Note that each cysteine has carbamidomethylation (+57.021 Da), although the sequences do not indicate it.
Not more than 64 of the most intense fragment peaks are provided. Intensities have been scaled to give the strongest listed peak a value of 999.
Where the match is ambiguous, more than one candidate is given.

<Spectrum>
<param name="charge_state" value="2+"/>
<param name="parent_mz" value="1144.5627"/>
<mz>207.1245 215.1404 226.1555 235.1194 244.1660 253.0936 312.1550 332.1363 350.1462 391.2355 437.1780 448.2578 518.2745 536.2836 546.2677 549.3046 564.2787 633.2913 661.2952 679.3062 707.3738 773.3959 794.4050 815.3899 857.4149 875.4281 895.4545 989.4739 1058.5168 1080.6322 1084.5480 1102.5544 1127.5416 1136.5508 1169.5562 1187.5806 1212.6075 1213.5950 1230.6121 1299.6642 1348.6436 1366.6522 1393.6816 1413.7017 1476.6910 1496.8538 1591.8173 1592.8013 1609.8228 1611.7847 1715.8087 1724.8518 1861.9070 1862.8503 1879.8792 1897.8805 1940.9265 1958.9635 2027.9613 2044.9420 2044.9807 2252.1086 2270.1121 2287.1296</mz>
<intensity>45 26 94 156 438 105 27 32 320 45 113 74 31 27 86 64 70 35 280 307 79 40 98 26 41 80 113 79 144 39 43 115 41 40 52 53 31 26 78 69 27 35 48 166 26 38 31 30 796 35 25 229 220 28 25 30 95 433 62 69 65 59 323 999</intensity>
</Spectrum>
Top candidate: ELSPHDPVNIQYTSGTTGFPK 99%
Mods: none
Formula: C102H154N26O34
Intensity explained: 71%
Organism: Streptomyces rimosus
Fragment assignments:
  244.1660 y2
  391.2355 y3
  448.2578 y4
  549.3046 y5
  707.3738 y7
  794.4050 y8
  895.4545 y9
  1058.5168 y10
  1299.6642 y12
  1413.7017 y13
  1609.8228 y15
  1724.8518 y16
  1861.9070 y17
  1958.9635 y18
  564.2787 b5
  679.3062 b6
  875.4281 b8
  989.4739 b9
  1102.5544 b10
  1230.6121 b11
  1393.6816 b12
  1897.8805 b18
  226.1555 y2-18
  1169.5562 y11-17
  1591.8173 y15-18
  1592.8013 y15-17
  312.1550 b3-18
  546.2677 b5-18
  661.2952 b6-18
  857.4149 b8-18
  1084.5480 b10-18
  1212.6075 b11-18
  1213.5950 b11-17
  1879.8792 b18-18
  215.1404 a2
  536.2836 a5
  207.1245 internal PH-28
  235.1194 internal PH
  253.0936 internal HD
  350.1462 internal PHD
  437.1780 internal SPHD

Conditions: The sample was sourced from Streptomyces rimosus subsp. rimosus. Sample conditions: material: cells. Digestion protease: trypsin. The instrument in this experiment was Q Exactive HF. The peak lists were processed by MaxQuant, which moves fragments of known charge to their 1+ m/z.